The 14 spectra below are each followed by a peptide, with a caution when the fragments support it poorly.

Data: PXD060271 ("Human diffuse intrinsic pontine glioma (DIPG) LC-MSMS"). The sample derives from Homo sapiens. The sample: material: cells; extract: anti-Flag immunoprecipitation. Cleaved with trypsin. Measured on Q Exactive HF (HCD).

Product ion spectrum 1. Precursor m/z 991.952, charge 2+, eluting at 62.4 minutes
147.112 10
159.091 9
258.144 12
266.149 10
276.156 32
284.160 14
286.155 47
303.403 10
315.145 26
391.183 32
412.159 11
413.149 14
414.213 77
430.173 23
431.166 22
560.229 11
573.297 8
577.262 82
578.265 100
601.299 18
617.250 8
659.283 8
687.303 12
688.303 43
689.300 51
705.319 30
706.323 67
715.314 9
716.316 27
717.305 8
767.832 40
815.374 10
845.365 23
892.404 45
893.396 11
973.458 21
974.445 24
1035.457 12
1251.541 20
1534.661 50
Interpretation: ITSFPE[+57.0215]SEGYSYETSTK [40%]
Peaks accounted for:
147.112 y1
284.160 b3-H2O
767.832 y13(2+)
815.374 y7
1035.457 y9
1251.541 y11
1534.661 y13

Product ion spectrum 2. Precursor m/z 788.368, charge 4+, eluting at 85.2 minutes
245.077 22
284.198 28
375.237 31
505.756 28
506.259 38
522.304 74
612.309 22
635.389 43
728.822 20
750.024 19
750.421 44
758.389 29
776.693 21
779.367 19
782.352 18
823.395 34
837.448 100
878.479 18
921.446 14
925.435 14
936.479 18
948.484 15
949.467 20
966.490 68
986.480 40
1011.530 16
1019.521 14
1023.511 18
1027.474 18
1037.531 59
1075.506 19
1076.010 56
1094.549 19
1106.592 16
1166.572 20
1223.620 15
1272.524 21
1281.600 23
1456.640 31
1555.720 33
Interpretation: unknown

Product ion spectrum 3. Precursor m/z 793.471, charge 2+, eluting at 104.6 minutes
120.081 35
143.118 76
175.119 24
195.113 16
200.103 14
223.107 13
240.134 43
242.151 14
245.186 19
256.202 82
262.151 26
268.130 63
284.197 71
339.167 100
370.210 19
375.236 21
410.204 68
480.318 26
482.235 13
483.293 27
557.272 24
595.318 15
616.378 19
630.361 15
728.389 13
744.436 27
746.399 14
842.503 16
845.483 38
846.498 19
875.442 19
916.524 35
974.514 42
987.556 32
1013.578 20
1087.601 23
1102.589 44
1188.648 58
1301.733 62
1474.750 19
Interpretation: IAGAGLLFVGGGIGGTIL [85%]
Peaks accounted for:
120.081 Imm-F
242.151 b3
245.186 y2
370.210 b5
483.293 b6
744.436 y9
842.503 b9
1013.578 b12

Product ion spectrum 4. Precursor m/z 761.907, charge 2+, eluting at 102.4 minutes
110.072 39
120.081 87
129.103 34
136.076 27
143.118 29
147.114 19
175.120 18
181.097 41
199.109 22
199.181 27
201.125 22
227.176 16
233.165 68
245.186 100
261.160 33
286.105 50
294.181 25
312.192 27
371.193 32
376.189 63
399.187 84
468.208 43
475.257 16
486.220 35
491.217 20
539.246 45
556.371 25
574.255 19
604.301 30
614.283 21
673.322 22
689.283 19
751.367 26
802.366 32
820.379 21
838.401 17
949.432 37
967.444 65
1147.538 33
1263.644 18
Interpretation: FIDVEFSEPTIIL [99%]
Peaks accounted for:
120.081 Imm-F
181.097 int. PT-H2O
199.109 int. PT
227.176 y2-H2O
233.165 a2
245.186 y2
261.160 b2
294.181 int. PTI-H2O
312.192 int. PTI
376.189 b3
475.257 b4
491.217 int. DVEF
556.371 y5
604.301 b5
751.367 b6
838.401 b7
949.432 b8-H2O
967.444 b8
1147.538 b10-H2O

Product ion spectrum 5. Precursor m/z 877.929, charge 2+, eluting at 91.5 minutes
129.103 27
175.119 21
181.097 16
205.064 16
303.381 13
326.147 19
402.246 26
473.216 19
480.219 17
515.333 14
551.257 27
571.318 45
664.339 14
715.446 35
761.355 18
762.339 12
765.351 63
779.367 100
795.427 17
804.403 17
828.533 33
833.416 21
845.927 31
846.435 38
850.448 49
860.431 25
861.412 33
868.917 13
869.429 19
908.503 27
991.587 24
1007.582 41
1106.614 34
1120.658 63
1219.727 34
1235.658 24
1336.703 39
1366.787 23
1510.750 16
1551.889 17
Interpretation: no confident match

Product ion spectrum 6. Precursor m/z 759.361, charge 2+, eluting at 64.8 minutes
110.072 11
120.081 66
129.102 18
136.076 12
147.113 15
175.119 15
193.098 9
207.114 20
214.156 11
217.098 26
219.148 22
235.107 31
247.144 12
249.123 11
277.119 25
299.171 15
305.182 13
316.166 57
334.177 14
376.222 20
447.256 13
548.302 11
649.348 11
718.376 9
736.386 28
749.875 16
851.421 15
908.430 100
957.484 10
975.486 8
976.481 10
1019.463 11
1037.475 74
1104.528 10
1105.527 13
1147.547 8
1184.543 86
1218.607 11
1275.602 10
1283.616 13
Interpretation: FSVFEGDSTTAAGTK [99%]
Peaks accounted for:
120.081 Imm-F
129.102 y1-H2O
147.113 y1
207.114 a2
217.098 b2-H2O
219.148 int. VF-CO
235.107 b2
247.144 int. VF
249.123 int. FE-CO
277.119 int. FE
305.182 y3
316.166 b3-H2O
334.177 b3
376.222 y4
447.256 y5
548.302 y6
649.348 y7
718.376 y8-H2O
736.386 y8
851.421 y9
908.430 y10
1019.463 y11-H2O
1037.475 y11
1184.543 y12
1283.616 y13

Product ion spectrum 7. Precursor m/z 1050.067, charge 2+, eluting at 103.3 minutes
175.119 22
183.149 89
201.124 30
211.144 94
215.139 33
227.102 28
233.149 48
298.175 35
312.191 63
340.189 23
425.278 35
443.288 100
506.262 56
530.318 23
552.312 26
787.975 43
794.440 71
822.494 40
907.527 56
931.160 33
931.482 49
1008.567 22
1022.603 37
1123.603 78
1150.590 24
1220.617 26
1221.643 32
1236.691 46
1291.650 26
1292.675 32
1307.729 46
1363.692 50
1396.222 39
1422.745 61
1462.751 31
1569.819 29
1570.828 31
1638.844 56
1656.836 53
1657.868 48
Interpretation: SLLHTLEITDLADFSPLTL [99%]
Peaks accounted for:
183.149 int. PL-CO
201.124 b2
211.144 int. PL
215.139 y2-H2O
233.149 y2
298.175 int. SPL
312.191 int. PLT
425.278 y4-H2O
443.288 y4
530.318 y5
552.312 b5
794.440 b7
907.527 b8
1008.567 b9
1123.603 b10
1236.691 b11
1307.729 b12
1422.745 b13
1569.819 b14
1570.828 b14+i
1638.844 b15-H2O
1656.836 b15

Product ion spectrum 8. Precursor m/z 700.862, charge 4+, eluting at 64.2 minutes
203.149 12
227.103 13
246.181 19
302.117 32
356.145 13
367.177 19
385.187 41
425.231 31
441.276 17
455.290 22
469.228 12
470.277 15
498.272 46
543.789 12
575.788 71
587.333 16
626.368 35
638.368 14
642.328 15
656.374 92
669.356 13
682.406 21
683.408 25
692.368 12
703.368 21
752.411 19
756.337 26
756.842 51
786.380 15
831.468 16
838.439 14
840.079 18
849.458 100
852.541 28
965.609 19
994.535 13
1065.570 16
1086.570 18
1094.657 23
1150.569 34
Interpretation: unidentified

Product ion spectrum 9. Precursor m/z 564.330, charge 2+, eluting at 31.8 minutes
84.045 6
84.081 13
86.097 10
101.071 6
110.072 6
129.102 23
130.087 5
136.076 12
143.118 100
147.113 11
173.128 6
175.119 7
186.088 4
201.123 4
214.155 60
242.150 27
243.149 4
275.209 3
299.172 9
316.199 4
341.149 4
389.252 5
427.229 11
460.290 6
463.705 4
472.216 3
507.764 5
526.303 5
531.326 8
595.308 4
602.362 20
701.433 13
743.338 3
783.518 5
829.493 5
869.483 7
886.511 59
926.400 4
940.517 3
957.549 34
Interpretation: [+57.0215]-IAGQVAAANKK [85%]
Peaks accounted for:
84.045 Imm-Q-NH3
84.081 Imm-K-NH3
86.097 Imm-L/I
101.071 Imm-Q
129.102 y1-H2O
130.087 y1-NH3
143.118 a1
147.113 y1
186.088 int. GQ
214.155 a2
242.150 b2
275.209 y2
299.172 b3
389.252 y3
427.229 b4
460.290 y4
526.303 b5
531.326 y5
602.362 y6
701.433 y7
829.493 y8
869.483 y9-NH3
886.511 y9
940.517 y10-NH3
957.549 y10

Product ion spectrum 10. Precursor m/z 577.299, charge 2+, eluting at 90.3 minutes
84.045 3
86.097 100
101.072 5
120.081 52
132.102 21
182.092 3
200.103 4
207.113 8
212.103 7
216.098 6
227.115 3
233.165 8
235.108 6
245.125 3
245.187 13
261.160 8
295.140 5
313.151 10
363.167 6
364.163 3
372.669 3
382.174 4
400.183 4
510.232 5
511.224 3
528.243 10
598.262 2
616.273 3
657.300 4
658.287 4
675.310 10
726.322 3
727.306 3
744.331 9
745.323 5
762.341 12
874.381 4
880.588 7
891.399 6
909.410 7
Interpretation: FSPNTSQFLL [75%]
Peaks accounted for:
84.045 Imm-Q-NH3
86.097 Imm-L/I
101.072 Imm-Q
120.081 Imm-F
132.102 y1
207.113 a2
212.103 int. PN
216.098 int. NT
233.165 int. FL-CO
235.108 b2
245.187 y2
261.160 int. FL
295.140 int. PNT-H2O
313.151 int. PNT
363.167 int. SQF
400.183 int. SPNT
528.243 int. PNTSQ
616.273 b6-H2O
675.310 int. PNTSQF
744.331 b7-H2O
762.341 b7
891.399 b8-H2O
909.410 b8

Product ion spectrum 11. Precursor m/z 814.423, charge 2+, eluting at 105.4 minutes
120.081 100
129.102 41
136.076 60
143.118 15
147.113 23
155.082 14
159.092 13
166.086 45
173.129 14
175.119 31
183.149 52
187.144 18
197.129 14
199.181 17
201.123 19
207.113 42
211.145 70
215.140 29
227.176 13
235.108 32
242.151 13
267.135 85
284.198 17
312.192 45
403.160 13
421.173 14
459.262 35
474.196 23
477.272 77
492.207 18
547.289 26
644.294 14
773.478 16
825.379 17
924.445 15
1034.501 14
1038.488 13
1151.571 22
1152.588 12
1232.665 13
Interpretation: SFADALGYVNLPLTF [99%]
Peaks accounted for:
120.081 Imm-F
136.076 Imm-Y
166.086 y1
183.149 int. LP-CO
187.144 int. LT-CO
197.129 int. LT-H2O
207.113 a2
211.145 int. LP
215.140 int. LT
235.108 b2
242.151 int. ALG
267.135 y2
312.192 int. PLT
403.160 b4-H2O
421.173 b4
459.262 y4-H2O
474.196 b5-H2O
477.272 y4
492.207 b5
825.379 b8
924.445 b9
1038.488 b10
1151.571 b11

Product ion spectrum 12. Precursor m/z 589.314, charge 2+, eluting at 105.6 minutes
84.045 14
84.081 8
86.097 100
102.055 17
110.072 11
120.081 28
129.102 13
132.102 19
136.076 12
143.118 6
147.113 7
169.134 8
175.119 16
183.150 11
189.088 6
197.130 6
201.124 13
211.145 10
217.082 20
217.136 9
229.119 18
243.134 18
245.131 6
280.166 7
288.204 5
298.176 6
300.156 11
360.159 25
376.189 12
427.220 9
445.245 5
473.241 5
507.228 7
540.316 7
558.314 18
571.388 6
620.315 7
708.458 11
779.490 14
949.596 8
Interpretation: LMDLFPLSEL [99%]
Peaks accounted for:
84.045 Imm-E-H2O
86.097 Imm-L/I
102.055 Imm-E
120.081 Imm-F
132.102 y1
183.150 int. PL-CO
189.088 int. SE-CO
201.124 int. LS
211.145 int. PL
217.082 int. SE
217.136 a2
229.119 int. DL
243.134 y2-H2O
245.131 b2
280.166 int. PLS-H2O
298.176 int. PLS
360.159 b3
376.189 int. DLF
427.220 int. PLSE
445.245 a4
473.241 b4
507.228 int. MDLF
558.314 y5
620.315 b5

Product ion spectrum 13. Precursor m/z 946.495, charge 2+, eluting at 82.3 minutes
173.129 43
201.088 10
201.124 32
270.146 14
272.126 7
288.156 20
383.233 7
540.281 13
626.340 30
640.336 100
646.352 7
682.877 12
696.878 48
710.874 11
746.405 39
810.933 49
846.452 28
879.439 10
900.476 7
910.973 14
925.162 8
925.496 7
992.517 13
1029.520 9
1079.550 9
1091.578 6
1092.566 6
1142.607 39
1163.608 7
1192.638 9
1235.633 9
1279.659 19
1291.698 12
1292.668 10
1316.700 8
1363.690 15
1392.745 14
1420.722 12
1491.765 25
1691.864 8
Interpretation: TVQSLEID[+14.0157]LDSM[+15.9949]RNLK [25%]; else TVQSLE[+14.0157]IDLDSM[+15.9949]RNLK [15%]
These differ only in where the modification sits.
Peaks accounted for, taking the likeliest candidate:
173.129 a2
201.124 b2
640.336 b6-H2O
746.405 y6-H2O
879.439 y7
900.476 b8
992.517 y8
1363.690 y11
1691.864 y14

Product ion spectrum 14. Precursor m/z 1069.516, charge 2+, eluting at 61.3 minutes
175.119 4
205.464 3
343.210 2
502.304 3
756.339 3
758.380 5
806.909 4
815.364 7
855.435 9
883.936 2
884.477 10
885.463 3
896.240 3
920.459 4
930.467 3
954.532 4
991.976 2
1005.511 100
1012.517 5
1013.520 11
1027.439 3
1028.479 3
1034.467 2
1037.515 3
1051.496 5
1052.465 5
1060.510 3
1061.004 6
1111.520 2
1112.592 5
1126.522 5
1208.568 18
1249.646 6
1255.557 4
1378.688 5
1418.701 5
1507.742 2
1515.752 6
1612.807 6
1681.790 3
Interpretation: [+57.0215]-GEGAGPPPPLPPAQPGAEGGGDR [20%]; else GE[+57.0215]GAGPPPPLPPAQPGAEGGGDR [15%]
These differ only in where the modification sits.
Peaks accounted for, taking the likeliest candidate:
175.119 y1
502.304 int. PPPPL
758.380 y16(2+)
806.909 y17(2+)
815.364 y9
855.435 y18(2+)
883.936 y19(2+)
930.467 b10
1060.510 precursor-H2O(2+)
1061.004 precursor-NH3(2+)
1111.520 y12
1208.568 y13
1418.701 y15
1515.752 y16
1612.807 y17